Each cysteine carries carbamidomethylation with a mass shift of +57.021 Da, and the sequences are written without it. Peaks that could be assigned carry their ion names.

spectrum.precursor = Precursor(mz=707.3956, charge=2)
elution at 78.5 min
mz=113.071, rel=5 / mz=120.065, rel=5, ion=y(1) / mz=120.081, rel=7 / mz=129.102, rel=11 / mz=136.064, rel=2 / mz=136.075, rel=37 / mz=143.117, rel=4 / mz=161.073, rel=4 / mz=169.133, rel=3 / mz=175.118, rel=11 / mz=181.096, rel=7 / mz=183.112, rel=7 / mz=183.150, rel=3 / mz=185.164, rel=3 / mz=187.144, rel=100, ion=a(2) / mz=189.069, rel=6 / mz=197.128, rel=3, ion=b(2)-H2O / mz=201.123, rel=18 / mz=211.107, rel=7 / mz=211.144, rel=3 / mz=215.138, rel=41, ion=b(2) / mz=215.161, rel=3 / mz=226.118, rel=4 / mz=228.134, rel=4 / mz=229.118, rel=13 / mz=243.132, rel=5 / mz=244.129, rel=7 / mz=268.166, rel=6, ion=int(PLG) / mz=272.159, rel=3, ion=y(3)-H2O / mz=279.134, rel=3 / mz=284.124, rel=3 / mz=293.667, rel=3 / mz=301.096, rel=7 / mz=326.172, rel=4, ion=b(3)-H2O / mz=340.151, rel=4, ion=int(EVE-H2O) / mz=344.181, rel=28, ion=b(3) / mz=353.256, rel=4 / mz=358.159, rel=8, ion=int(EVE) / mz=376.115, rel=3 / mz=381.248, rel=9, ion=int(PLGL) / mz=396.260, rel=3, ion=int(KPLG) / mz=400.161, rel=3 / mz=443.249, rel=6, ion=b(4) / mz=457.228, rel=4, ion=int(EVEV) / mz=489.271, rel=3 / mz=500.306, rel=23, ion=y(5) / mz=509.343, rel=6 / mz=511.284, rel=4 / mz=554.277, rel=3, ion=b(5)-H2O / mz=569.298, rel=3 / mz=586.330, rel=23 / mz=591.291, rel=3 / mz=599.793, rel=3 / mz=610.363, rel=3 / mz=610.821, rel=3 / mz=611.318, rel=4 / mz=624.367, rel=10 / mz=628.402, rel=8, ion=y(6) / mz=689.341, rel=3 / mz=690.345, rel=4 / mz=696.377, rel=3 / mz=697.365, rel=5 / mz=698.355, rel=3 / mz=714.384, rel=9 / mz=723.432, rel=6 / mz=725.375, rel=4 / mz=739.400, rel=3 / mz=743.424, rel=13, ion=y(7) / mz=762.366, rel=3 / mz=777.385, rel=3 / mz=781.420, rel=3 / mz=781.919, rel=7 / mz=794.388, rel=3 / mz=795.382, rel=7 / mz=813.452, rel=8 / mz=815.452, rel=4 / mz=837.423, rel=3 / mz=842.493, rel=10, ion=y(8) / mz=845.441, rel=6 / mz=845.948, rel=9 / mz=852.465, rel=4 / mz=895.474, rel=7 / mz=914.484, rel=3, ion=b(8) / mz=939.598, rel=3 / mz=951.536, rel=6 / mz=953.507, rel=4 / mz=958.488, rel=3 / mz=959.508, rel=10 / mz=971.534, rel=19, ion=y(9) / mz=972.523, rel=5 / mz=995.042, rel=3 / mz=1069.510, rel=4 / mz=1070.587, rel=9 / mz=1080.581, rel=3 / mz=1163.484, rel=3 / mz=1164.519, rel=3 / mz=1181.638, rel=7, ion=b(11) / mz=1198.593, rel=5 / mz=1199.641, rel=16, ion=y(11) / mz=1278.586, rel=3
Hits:
#1 TIEVEVDKPLGLT 99%
Modifications: none
Molecular formula: C63H108N14O22
Calculated mass: 1412.7763 Da
Mass error: +0.3 ppm
Share of listed intensity explained: 43%
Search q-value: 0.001
Neutral mass: 1412.777 Da
Residues whose order the peaks leave open: T1-I2, P9-G11

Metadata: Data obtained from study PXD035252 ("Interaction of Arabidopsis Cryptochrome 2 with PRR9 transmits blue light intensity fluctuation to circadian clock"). Source species: Arabidopsis thaliana. Recorded for this sample: genotype: PRR9:PRR9-GFP transgenic; material: seedlings; treatment: blue light 40 µmol m-2 s-1; time: 5 h blue light from ZT0 (ZT5); medium: MS medium with 3% sucrose; extract: GFP-Trap immunoprecipitation of PRR9-GFP, on-bead trypsin digest. Digestion of the proteins employed trypsin. Spectra were acquired by HCD fragmentation; the instrument was Orbitrap Fusion Lumos.